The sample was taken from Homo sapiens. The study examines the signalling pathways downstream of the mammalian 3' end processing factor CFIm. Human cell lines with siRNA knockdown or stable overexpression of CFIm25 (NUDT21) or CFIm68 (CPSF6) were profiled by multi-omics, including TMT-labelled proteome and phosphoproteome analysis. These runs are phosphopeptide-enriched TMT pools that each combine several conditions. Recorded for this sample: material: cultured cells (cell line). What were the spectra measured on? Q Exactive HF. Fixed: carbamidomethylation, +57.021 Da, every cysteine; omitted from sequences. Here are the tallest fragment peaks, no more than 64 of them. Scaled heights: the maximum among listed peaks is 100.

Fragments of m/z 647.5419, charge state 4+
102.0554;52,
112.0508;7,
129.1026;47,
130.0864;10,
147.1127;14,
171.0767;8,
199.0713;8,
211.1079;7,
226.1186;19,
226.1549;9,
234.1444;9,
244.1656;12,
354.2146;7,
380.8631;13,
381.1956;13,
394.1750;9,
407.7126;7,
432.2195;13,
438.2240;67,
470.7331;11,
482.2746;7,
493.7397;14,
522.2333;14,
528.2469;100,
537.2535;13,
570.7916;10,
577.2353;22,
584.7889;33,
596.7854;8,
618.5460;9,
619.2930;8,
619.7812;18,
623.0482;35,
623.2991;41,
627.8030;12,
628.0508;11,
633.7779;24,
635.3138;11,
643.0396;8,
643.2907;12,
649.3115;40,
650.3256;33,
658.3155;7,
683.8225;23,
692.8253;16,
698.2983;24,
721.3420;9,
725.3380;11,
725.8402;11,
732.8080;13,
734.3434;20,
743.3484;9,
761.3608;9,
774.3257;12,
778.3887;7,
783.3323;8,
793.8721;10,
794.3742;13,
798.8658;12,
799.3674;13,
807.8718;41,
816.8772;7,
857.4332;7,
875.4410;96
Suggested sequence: RSRPTSEGS(+79.97)DIESTEPQKQCSK
Estimated probability: 60%
Other possibilities: RSRPTS(+79.97)EGSDIESTEPQKQCSK, 20%; RSRPT(+79.97)SEGSDIESTEPQKQCSK, 15%
Peak identities (first sequence):
102.0554;52 Imm-E,
112.0508;7 unassigned,
129.1026;47 y1-H2O,
130.0864;10 y1-NH3,
147.1127;14 y1,
171.0767;8 unassigned,
199.0713;8 unassigned,
211.1079;7 unassigned,
226.1186;19 internal PQ,
226.1549;9 unassigned,
234.1444;9 y2,
244.1656;12 unassigned,
354.2146;7 internal PQK,
380.8631;13 unassigned,
381.1956;13 unassigned,
394.1750;9 y3,
407.7126;7 b7++,
432.2195;13 unassigned,
438.2240;67 y7++,
470.7331;11 b9-H3PO4++,
482.2746;7 internal PQKQ,
493.7397;14 y8-H2O++,
522.2333;14 y4,
528.2469;100 b10-H3PO4++,
537.2535;13 unassigned,
570.7916;10 unassigned,
577.2353;22 b10++,
584.7889;33 b11-H3PO4++,
596.7854;8 y10++,
618.5460;9 unassigned,
619.2930;8 unassigned,
619.7812;18 unassigned,
623.0482;35 precursor-H3PO4++++,
623.2991;41 precursor-H3PO4++++ isotope,
627.8030;12 unassigned,
628.0508;11 unassigned,
633.7779;24 b11++,
635.3138;11 unassigned,
643.0396;8 precursor-H2O++++,
643.2907;12 precursor-NH3++++,
649.3115;40 b12-H3PO4++,
650.3256;33 y5,
658.3155;7 unassigned,
683.8225;23 unassigned,
692.8253;16 b13-H3PO4++,
698.2983;24 b12++,
721.3420;9 unassigned,
725.3380;11 unassigned,
725.8402;11 unassigned,
732.8080;13 b13-H2O++,
734.3434;20 unassigned,
743.3484;9 b14-H3PO4++,
761.3608;9 y6-NH3,
774.3257;12 unassigned,
778.3887;7 y6,
783.3323;8 b14-H2O++,
793.8721;10 unassigned,
794.3742;13 unassigned,
798.8658;12 unassigned,
799.3674;13 unassigned,
807.8718;41 b15-H3PO4++,
816.8772;7 unassigned,
857.4332;7 y7-H2O,
875.4410;96 y7